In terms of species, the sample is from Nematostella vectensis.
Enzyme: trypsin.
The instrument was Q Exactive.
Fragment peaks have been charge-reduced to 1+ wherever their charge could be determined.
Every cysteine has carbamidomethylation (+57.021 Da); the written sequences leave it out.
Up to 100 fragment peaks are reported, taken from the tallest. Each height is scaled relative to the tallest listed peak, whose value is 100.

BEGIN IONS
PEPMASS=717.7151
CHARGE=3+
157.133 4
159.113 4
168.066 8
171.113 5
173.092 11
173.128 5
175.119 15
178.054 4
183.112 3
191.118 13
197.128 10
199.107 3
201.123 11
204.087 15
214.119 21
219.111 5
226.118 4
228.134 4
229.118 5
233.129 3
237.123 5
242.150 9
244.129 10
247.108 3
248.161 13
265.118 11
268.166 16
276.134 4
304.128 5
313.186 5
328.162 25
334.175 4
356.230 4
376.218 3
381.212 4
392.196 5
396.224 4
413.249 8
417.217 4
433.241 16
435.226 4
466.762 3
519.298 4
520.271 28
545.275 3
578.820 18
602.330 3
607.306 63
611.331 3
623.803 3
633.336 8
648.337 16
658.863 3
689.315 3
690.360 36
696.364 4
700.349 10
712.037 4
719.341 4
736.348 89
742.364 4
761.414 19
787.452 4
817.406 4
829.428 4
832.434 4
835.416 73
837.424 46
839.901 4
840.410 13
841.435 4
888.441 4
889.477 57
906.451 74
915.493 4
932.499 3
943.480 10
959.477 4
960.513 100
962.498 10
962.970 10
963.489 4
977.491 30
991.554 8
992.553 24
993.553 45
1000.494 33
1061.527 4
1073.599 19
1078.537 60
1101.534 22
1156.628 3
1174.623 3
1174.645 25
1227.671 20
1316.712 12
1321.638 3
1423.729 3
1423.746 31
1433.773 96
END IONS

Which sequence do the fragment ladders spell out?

A neutral mass of 2150.123 Da follows from the precursor at m/z 717.7151 with charge 3+.

y ions read from the C-terminal end; the starting point is water plus a proton (19.018):
y2 248.161: +229.143 = a gap that could be K + T
y3 376.218: +128.057 = Q
y4 433.241: +57.023 = G
y5 520.271: +87.030 = S
y6 607.306: +87.035 = S
y7 736.348: +129.042 = E
y8 835.416: +99.068 = V
y9 906.451: +71.035 = A
y10 977.491: +71.040 = A
y11 1078.537: +101.046 = T
Last y ion to whole peptide (MH+): 1072.59 = a stretch that the mass alone does not identify

Reading the b ions from the N-terminus, with a proton (1.007) as the start:
b 356.230: +355.223 = a stretch that the mass alone does not identify
b 648.337: +292.107 = a gap that could be E + Y
b 761.414: +113.077 = L/I
b 889.477: +128.063 = Q
b 960.513: +71.036 = A
b 1073.599: +113.086 = L/I
b 1174.645: +101.046 = T
b 1316.712: +142.067 = possibly A + A

What the steps support is [gap 355.223][gap 292.107]LQALTAAVESSGQ[gap 229.143]; they leave the rest open. Each L may be isoleucine.

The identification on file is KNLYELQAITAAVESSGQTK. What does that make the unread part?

Gap 355.223 -> KNL (355.222)
Gap 292.107 -> YE (292.106)
Gap 229.143 -> TK (229.143)
The whole peptide comes to 2150.122 Da, against 2150.123 measured.

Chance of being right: 0.99
Fragment ions: y2 (248.16), y3 (376.22), y4 (433.24), y5 (520.27), y6 (607.31), y7 (736.35), y8 (835.42), y9 (906.45), y10 (977.49), y11 (1078.54), b3 (356.23), b5 (648.34), b6 (761.41), b6 2+ (381.21), b7 (889.48), b8 (960.51), b9 (1073.60), b10 (1174.65), b12 (1316.71), b12 2+ (658.86), y8-H2O (817.41), y9-H2O (888.44), y10-H2O (959.48), b2-NH3 (226.12), b8-NH3 (943.48), b10-H2O (1156.63), b10-H2O 2+ (578.82), b11-H2O (1227.67), precursor-NH3 3+ (712.04), int. AV (171.11), int. TA (173.09), int. VE-CO (201.12), int. NL (228.13), int. VE (229.12), int. LQ (242.15), int. TAA (244.13), int. LQA (313.19)